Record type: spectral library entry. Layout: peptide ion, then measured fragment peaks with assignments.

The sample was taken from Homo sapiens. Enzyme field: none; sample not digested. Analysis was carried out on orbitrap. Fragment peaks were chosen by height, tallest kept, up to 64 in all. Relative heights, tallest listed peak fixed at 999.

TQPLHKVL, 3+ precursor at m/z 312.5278
MZ 70.066 INT 766 imm. P; MZ 71.086 INT 33
MZ 72.082 INT 579 imm. V; MZ 74.061 INT 921 a(1)
MZ 84.045 INT 513 imm. Q-NH3; MZ 84.082 INT 230 imm. K-NH3
MZ 86.097 INT 999 imm. L/I; MZ 88.040 INT 36
MZ 101.072 INT 160 imm. Q; MZ 102.055 INT 29
MZ 110.072 INT 394 imm. H; MZ 119.082 INT 627
MZ 120.081 INT 44; MZ 129.102 INT 295
MZ 132.102 INT 302 y(1); MZ 136.076 INT 133
MZ 138.066 INT 28; MZ 140.071 INT 20
MZ 155.082 INT 24; MZ 167.081 INT 30
MZ 178.050 INT 46; MZ 181.098 INT 35
MZ 183.150 INT 303 int. PL-CO; MZ 195.077 INT 168
MZ 201.124 INT 67; MZ 207.134 INT 42
MZ 209.092 INT 37; MZ 211.145 INT 60 int. PL
MZ 212.103 INT 81 b(2)-H2O; MZ 230.114 INT 155 b(2)
MZ 231.170 INT 73 y(2); MZ 251.151 INT 84 int. LH
MZ 257.248 INT 105; MZ 266.162 INT 270 int. HK
MZ 288.187 INT 44; MZ 303.672 INT 20
MZ 332.172 INT 20; MZ 347.219 INT 58
MZ 348.203 INT 70 int. PLH; MZ 359.266 INT 130 y(3)
MZ 365.232 INT 92 int. HKV; MZ 379.247 INT 72 int. LHK
MZ 383.238 INT 22; MZ 409.250 INT 45 y(7)-NH3(2+)
MZ 431.240 INT 33; MZ 459.240 INT 52
MZ 460.305 INT 25; MZ 476.296 INT 51 int. PLHK
MZ 478.314 INT 139 y(4)-H2O; MZ 495.294 INT 44
MZ 496.326 INT 182 y(4); MZ 526.264 INT 23
MZ 557.353 INT 38; MZ 575.367 INT 39 int. PLHKV
MZ 586.344 INT 55; MZ 587.329 INT 143
MZ 593.378 INT 59; MZ 609.406 INT 56 y(5)
MZ 658.405 INT 89; MZ 685.416 INT 67
MZ 686.397 INT 27; MZ 706.461 INT 84 y(6)
MZ 934.538 INT 345; MZ 935.567 INT 90 prec
Reliability: confident, 99%

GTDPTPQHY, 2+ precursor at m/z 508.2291
MZ 72.082 INT 13; MZ 74.061 INT 132 imm. T
MZ 84.045 INT 46 imm. Q-NH3; MZ 84.082 INT 71
MZ 86.061 INT 90; MZ 86.097 INT 43
MZ 88.040 INT 120 imm. D; MZ 96.045 INT 15
MZ 110.072 INT 210 imm. H; MZ 113.071 INT 161
MZ 115.087 INT 18; MZ 129.103 INT 71
MZ 131.082 INT 249 a(2); MZ 136.076 INT 108 imm. Y
MZ 138.066 INT 21; MZ 141.066 INT 699 b(2)-H2O
MZ 153.102 INT 17; MZ 159.077 INT 229 b(2)
MZ 165.055 INT 17; MZ 171.113 INT 216 int. PT-CO
MZ 181.098 INT 17 int. PT-H2O; MZ 182.082 INT 81 y(1)
MZ 184.108 INT 95; MZ 185.093 INT 69 int. DP-CO
MZ 199.074 INT 62 int. TD-H2O; MZ 199.108 INT 201 int. PT
MZ 209.094 INT 13; MZ 211.072 INT 40
MZ 213.089 INT 75 int. DP; MZ 217.082 INT 18 int. TD
MZ 218.501 INT 51; MZ 226.119 INT 77 int. PQ
MZ 256.093 INT 430 b(3)-H2O; MZ 269.113 INT 19
MZ 274.103 INT 43 b(3); MZ 296.125 INT 13
MZ 301.132 INT 42 y(2)-H2O; MZ 314.139 INT 48
MZ 319.141 INT 637 y(2); MZ 363.179 INT 128 int. PQH
MZ 371.159 INT 15 b(4); MZ 371.680 INT 63 y(6)(2+)
MZ 381.189 INT 13; MZ 424.220 INT 44 int. PTPQ
MZ 429.189 INT 39 y(7)(2+); MZ 430.174 INT 51 y(3)-NH3
MZ 447.201 INT 40 y(3); MZ 457.182 INT 121
MZ 464.226 INT 19 int. TPQH; MZ 526.240 INT 94 y(4)-H2O
MZ 527.230 INT 25 y(4)-NH3; MZ 533.281 INT 12
MZ 540.741 INT 12; MZ 544.252 INT 999 y(4)
MZ 560.204 INT 11; MZ 561.279 INT 57 int. PTPQH
MZ 627.284 INT 16 y(5)-H2O; MZ 645.299 INT 180 y(5)
MZ 655.284 INT 196; MZ 724.341 INT 147 y(6)-H2O
MZ 742.355 INT 315 y(6); MZ 843.551 INT 28
MZ 857.376 INT 79 y(7); MZ 918.341 INT 24
Reliability: confident, 99%

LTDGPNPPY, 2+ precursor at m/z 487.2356
MZ 70.066 INT 911 imm. P; MZ 72.082 INT 226
MZ 74.061 INT 57 imm. T; MZ 84.045 INT 51
MZ 84.082 INT 194; MZ 86.097 INT 733 imm. L/I
MZ 87.056 INT 63 imm. N; MZ 88.040 INT 32 imm. D
MZ 101.072 INT 21; MZ 102.056 INT 25
MZ 104.053 INT 28; MZ 110.072 INT 79
MZ 115.087 INT 22; MZ 120.081 INT 79
MZ 126.056 INT 36; MZ 129.103 INT 242
MZ 132.102 INT 68; MZ 136.076 INT 245 imm. Y
MZ 143.118 INT 31; MZ 150.059 INT 29
MZ 152.107 INT 26; MZ 165.055 INT 41
MZ 167.081 INT 32; MZ 169.134 INT 28
MZ 173.129 INT 26; MZ 182.082 INT 89 y(1)
MZ 187.144 INT 161 a(2); MZ 195.113 INT 44 int. PP
MZ 197.128 INT 46 b(2)-H2O; MZ 212.103 INT 137 int. PN
MZ 215.139 INT 94 b(2); MZ 217.082 INT 33 int. TD
MZ 224.104 INT 30; MZ 245.078 INT 30
MZ 249.160 INT 75; MZ 267.135 INT 27
MZ 269.125 INT 65 int. GPN; MZ 279.134 INT 677 y(2)
MZ 283.238 INT 70; MZ 312.155 INT 21 b(3)-H2O
MZ 339.131 INT 22; MZ 367.208 INT 32
MZ 369.262 INT 70; MZ 376.187 INT 999 y(3)
MZ 384.151 INT 43 int. DGPN; MZ 387.189 INT 27 b(4)
MZ 427.218 INT 21; MZ 440.179 INT 21
MZ 464.180 INT 24; MZ 468.177 INT 21
MZ 468.252 INT 24; MZ 485.201 INT 31
MZ 509.268 INT 27; MZ 535.251 INT 34
MZ 553.261 INT 31; MZ 563.244 INT 30
MZ 567.323 INT 32; MZ 570.290 INT 24 a(6)
MZ 580.271 INT 75 b(6)-H2O; MZ 581.257 INT 76 b(6)-NH3
MZ 598.284 INT 185 b(6); MZ 695.337 INT 38 b(7)
MZ 698.414 INT 38; MZ 743.357 INT 22
Reliability: confident, 99%